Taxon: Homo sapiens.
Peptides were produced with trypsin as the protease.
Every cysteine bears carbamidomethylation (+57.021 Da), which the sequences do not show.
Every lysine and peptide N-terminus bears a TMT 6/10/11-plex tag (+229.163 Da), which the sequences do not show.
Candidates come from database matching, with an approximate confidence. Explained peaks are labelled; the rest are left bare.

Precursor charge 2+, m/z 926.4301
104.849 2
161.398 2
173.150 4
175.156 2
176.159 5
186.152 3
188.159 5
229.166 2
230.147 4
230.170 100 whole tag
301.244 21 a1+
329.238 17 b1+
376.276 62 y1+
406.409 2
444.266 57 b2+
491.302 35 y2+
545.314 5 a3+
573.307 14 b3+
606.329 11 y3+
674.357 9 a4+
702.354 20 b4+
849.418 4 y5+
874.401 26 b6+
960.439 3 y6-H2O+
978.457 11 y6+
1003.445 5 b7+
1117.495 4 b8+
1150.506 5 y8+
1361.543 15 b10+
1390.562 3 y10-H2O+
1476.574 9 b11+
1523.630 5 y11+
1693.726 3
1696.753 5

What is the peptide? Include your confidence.
VDEEGDENEDDK 99%

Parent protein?
Polycomb group RING finger protein 5 (PCGF5, Q86SE9), residues 119 to 130.

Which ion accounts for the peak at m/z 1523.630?
The peak at m/z 1523.630 is the ion y11+, which here means the last 11 residues (DEEGDENEDDK), charge 1+.